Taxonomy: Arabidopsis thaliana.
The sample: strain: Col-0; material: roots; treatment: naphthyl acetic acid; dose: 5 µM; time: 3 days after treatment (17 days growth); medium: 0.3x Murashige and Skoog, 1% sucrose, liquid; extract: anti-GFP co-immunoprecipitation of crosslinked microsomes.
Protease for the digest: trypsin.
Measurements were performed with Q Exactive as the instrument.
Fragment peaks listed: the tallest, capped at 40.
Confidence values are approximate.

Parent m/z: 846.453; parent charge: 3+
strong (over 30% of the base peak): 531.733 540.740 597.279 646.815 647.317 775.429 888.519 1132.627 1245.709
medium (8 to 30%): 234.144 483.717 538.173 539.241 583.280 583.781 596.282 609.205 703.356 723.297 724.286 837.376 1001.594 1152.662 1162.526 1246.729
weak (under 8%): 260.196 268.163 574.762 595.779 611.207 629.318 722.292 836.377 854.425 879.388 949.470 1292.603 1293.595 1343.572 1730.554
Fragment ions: nothing assigned
Possible peptides: unidentified
Precursor neutral mass: 2536.337 Da